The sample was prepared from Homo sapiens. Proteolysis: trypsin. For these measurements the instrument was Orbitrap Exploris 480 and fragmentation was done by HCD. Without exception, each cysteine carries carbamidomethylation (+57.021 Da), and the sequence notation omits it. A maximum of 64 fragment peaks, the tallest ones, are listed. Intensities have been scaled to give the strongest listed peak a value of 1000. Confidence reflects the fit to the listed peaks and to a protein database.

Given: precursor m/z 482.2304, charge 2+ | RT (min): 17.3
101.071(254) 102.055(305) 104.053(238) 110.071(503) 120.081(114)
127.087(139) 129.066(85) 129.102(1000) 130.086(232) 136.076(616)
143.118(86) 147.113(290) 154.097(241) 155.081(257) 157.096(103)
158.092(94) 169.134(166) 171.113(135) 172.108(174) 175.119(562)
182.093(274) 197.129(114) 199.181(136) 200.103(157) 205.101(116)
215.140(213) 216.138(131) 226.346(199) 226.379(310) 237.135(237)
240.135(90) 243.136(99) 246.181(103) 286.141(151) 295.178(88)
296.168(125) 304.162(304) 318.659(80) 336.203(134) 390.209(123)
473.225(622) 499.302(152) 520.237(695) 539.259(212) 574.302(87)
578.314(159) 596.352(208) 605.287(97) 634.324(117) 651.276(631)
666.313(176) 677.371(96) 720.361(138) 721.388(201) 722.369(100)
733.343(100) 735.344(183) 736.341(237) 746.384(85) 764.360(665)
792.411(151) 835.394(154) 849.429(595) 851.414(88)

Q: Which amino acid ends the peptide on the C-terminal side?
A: R, arginine.

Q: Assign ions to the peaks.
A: y1 +R = 175.119; y2 +E = 304.162; y4 +SE = 520.237; y5 +M = 651.276; y6 +L = 764.360; y7 +A = 835.394; b2 +QA = 200.103; y1-NH3 = 158.092; b2-H2O = 182.093; b3-H2O = 295.178; a1 = 101.071; a2 = 172.108; precursor-H2O^2+ = 473.225; imm. E = 102.055; imm. M = 104.053

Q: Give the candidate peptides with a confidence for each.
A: QALMSEER (99%)